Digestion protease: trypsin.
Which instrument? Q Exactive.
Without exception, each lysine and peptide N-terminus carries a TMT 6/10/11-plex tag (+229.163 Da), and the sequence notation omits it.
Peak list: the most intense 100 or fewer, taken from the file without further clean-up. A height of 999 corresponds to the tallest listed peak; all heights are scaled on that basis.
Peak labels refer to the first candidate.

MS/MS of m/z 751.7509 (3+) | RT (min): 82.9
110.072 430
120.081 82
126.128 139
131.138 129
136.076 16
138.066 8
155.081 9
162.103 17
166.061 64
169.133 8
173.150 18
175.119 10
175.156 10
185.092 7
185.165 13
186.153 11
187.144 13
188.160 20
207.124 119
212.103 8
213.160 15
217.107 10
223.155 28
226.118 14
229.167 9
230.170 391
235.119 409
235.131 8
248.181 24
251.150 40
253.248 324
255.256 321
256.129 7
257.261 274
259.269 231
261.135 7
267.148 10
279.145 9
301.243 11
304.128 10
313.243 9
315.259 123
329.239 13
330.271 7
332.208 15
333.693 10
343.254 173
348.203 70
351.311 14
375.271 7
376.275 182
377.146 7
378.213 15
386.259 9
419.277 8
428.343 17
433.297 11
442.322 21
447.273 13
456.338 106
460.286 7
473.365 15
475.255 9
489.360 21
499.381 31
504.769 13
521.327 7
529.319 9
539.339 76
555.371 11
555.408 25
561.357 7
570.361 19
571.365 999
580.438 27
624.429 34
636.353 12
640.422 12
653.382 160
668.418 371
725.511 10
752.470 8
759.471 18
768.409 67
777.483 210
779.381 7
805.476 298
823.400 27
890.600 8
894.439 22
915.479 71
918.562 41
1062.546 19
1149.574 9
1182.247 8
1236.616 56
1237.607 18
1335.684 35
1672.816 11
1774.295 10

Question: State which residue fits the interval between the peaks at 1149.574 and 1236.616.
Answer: Spacing 87.042 -> serine (S), residue mass 87.032.

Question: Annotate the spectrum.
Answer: 571.365 b3 | 110.072 immonium H | 235.119 internal PH | 230.170 intact tag | 668.418 b4 | 805.476 b5 | 777.483 a5 | 376.275 y1 | 343.254 b1 | 653.382 y3 | 126.128 reporter | 131.138 reporter | 315.259 a1 | 207.124 internal PH-CO | 456.338 b2 | 120.081 immonium F | 539.339 y2 | 915.479 y5 | 348.203 internal PHL | 768.409 y4 | 1236.616 y8 | 918.562 b6 | 251.150 internal HL | 1335.684 y9 | 223.155 internal HL-CO | 1062.546 y6 | 428.343 a2 | 136.076 immonium Y | 213.160 internal LV | 447.273 internal PHLV | 185.165 internal LV-CO | 636.353 y3-NH3 | 640.422 a4 | 1149.574 y7 | 377.146 internal FDN | 521.327 y2-H2O

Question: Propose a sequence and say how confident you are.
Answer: IIDPHLVSSFFDNYK (confidence 99%)

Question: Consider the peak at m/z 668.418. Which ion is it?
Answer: m/z 668.418 is assigned as b4, that is, the first 4 residues (IIDP), charge 1+.